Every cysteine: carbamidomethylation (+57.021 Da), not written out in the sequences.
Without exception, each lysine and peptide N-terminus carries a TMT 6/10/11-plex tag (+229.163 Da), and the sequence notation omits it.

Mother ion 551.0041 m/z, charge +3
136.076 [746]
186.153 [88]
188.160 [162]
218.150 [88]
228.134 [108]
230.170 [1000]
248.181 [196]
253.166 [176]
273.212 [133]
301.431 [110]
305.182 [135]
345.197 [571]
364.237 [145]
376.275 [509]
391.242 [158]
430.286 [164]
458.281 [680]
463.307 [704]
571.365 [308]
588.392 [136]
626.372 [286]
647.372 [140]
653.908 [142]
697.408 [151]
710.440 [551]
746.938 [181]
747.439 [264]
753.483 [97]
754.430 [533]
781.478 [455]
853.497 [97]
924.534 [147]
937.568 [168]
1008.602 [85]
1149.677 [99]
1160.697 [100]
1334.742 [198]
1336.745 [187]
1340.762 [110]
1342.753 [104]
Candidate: DIIRAVGAYSK (99%)
Chemical formula: C69[13C]8H129N17[15N]2O20 | Share of listed intensity explained: 74% | Bonds covered: 10 of 10 | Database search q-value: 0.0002 | Source protein: Protease 1 (P15636) | Residues: 225-235 | Residues whose order the peaks leave open: none
Annotation: {"376.275": "y(1) +K", "463.307": "y(2) +S", "626.372": "y(3) +Y", "697.408": "y(4) +A", "754.430": "y(5) +G", "853.497": "y(6) +V", "924.534": "y(7) +A", "653.908": "y(10)(2+) +IIR", "345.197": "b(1) +D", "458.281": "b(2) +I", "571.365": "b(3) +I", "364.237": "b(4)(2+) +R", "710.440": "b(4)-NH3", "781.478": "b(5)-NH3", "391.242": "b(5)-NH3(2+)", "937.568": "b(7)-NH3", "1008.602": "b(8)-NH3", "430.286": "a(2)", "228.134": "internal AVG", "136.076": "immonium Y", "230.170": "whole tag"}

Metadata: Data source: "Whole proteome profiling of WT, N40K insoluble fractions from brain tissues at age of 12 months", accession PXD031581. Species: Mus musculus. Experimental condition: run type: fraction series; material: hippocampus; time: 12 months of age; extract: RIPA-insoluble fraction (8 M urea, 2% SDS); tmt mix: wild type and N40K transgenic; fraction: 36. Protease for the digest: trypsin. Peptides were fragmented with HCD and the spectra were recorded on Q Exactive HF.